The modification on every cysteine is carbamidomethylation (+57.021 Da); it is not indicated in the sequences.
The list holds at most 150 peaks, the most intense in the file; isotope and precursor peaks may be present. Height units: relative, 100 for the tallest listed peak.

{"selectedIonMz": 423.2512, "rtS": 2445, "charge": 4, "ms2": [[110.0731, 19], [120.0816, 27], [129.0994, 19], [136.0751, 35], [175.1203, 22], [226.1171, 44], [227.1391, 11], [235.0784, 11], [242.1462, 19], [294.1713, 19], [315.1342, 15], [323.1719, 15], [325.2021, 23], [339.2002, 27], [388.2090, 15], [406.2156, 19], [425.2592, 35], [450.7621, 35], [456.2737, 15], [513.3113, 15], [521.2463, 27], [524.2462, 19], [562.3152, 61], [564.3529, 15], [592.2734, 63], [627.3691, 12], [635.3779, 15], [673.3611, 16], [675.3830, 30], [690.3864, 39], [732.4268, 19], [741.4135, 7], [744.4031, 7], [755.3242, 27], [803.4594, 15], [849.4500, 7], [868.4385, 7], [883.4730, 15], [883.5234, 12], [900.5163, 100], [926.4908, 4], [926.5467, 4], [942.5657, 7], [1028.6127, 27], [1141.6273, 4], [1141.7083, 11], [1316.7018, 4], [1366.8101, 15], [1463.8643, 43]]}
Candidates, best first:
  [Acetyl]-ALPPQLKPIQHHLR (prob. 99%)
Elemental formula: C78H128N24O18
Calculated mass: 1688.9838 Da
Matched intensity: 62%
Backbone bonds with an ion: 11 of 13
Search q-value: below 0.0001
Order not fixed by the main ion series: A1-L2, H12-L13
Labelled peaks:
  110.0731 immonium H
  175.1203 y1
  226.1171 int(PQ)
  227.1391 b2
  323.1719 int(PPQ)
  339.2002 int(PQL)
  388.2090 int(HHL)
  425.2592 y3
  450.7621 y7++
  456.2737 y11+++
  562.3152 y4
  564.3529 int(PPQLK)
  635.3779 y10++
  673.3611 y5-NH3
  675.3830 y11-NH3++
  690.3864 y5
  732.4268 y12++
  803.4594 y6
  883.4730 y7-NH3
  900.5163 y7
  1028.6127 y8
  1141.7083 y9
  1366.8101 y11
  1463.8643 y12

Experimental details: The specimen is from Cyprinus carpio. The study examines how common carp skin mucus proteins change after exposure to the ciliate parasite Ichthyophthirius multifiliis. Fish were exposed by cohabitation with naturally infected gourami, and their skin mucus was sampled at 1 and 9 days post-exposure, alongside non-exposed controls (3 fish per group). Conditions of this sample: material: skin mucus; treatment: Ichthyophthirius multifiliis exposure by cohabitation; time: 9 days post-exposure; group: exposed 9 days. Proteolysis: trypsin. Instrument of acquisition: TripleTOF 5600.